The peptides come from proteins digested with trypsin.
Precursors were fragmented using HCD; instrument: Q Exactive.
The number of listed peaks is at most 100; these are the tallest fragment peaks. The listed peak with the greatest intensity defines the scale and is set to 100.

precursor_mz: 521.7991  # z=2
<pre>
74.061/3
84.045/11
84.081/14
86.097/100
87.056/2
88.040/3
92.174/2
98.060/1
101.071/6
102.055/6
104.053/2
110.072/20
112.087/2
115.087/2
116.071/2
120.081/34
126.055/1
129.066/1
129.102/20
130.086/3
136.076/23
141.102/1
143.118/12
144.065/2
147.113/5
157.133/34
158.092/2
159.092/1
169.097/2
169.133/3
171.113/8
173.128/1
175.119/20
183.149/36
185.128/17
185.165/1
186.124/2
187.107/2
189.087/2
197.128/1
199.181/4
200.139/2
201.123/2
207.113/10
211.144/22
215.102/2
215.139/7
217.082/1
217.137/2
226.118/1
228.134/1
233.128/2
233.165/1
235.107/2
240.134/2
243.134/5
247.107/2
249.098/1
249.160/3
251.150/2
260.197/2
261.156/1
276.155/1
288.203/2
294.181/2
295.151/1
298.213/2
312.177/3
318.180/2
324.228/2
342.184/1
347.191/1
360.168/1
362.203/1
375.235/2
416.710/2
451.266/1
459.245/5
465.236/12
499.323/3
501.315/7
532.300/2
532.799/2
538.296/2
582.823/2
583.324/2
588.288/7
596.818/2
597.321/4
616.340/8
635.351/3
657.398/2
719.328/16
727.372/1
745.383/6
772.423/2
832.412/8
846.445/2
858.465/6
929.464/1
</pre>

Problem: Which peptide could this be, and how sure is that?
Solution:
* AILEDGGVIR, probability 0.99

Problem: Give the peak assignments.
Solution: 84.045 is imm. E-H2O; 86.097 is imm. L/I; 88.040 is imm. D; 102.055 is imm. E; 112.087 is imm. R-NH3; 157.133 is a(2); 158.092 is y(1)-NH3; 175.119 is y(1); 185.128 is b(2); 288.203 is y(2); 298.213 is b(3); 501.315 is y(5); 616.340 is y(6); 727.372 is y(7)-H2O; 745.383 is y(7); 858.465 is y(8)
Probable second peptide in the scan: LPLMEFHR/2 at m/z 521.78, with 211.144 is b(2); 312.177 is y(2); 324.228 is b(3); 459.245 is y(3); 588.288 is y(4); 719.328 is y(5); 832.412 is y(6); 929.464 is y(7)